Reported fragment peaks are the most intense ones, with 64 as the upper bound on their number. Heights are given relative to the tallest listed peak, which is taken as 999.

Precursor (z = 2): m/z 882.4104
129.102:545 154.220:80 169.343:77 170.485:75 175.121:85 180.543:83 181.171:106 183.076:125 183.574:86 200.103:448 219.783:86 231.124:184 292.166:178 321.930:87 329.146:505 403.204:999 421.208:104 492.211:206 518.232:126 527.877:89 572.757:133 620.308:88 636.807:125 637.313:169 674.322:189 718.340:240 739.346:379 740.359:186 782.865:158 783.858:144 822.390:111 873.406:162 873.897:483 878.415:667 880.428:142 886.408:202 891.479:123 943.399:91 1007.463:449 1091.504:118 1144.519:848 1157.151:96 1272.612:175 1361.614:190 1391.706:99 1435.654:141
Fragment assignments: 175.121 y1, 403.204 y4, 518.232 y5, 674.322 y7, 878.415 y9, 1007.463 y10, 1144.519 y11, 572.757 y11²⁺, 1272.612 y12, 636.807 y12²⁺, 1435.654 y13, 718.340 y13²⁺, 782.865 y14²⁺, 200.103 b2, 329.146 b3, 492.211 b4, 620.308 b5, 886.408 b7, 1361.614 b12, 183.076 b2-NH3, 739.346 b6-H2O, 873.406 precursor-H2O²⁺, 873.897 precursor-NH3²⁺, 292.166 internal-YK, 421.208 internal-EYK, 637.313 y12²⁺ M+1
Plausible peptides: {"AQEYKHEGFGVDGGNR": 0.99}
Protein: Phosphatidylethanolamine-binding family protein (C7S16_2486, A0AAW9D5Q2) | Residues: 20-35 | Taxon: Burkholderia thailandensis | Precursor neutral mass: 1762.806 Da

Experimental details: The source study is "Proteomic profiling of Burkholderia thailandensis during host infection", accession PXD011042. The study covers Homo sapiens and Burkholderia thailandensis. Conditions of this sample: extract: total lysate (input); fraction: gel band 9. The peptides result from digestion with trypsin. The mass spectrometer used for acquisition was Q Exactive.